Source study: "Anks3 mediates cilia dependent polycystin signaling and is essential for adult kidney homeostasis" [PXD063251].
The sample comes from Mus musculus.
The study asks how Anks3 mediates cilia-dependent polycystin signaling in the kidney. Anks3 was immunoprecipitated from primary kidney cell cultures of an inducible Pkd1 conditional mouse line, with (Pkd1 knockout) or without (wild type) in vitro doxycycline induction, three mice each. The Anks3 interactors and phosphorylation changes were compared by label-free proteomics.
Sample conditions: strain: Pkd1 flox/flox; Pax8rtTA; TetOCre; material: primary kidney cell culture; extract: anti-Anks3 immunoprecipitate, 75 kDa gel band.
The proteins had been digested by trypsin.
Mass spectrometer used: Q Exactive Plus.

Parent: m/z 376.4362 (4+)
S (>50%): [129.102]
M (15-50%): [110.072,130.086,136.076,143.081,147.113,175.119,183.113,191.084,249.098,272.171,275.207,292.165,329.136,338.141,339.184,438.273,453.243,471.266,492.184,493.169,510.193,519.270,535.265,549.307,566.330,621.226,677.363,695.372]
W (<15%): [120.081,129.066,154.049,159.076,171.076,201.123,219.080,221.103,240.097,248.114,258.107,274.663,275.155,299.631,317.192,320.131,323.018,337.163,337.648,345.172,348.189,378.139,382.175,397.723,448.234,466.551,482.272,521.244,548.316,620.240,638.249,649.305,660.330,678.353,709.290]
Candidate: AQHEDQVEQYKK
Reliability: confident, 99%
Other possibilities: -
Modifications: none | Matched intensity: 50% | Bonds covered: 8 of 11 | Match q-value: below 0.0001 | Protein match: Prelamin-A/C (Lmna, P48678) | Precursor neutral mass: 1501.716 Da
Matched peaks:
y1 +K: 147.113
y2 +K: 275.207
y3 +Y: 438.273
y4 +Q: 566.330
y5 +E: 695.372
y5^2+: 348.189
y6^2+ +V: 397.723
y8^2+ +DQ: 519.270
b3 +AQH: 337.163
b6 +EDQ: 709.290
y1-H2O: 129.102
y1-NH3: 130.086
y4-H2O: 548.316
y4-NH3: 549.307
y4-NH3^2+: 275.155
y5-H2O: 677.363
y5-NH3: 678.353
y5-H2O^2+: 339.184
y7-NH3^2+: 453.243
b3-NH3: 320.131
int(QHED): 510.193
imm H: 110.072
imm Y: 136.076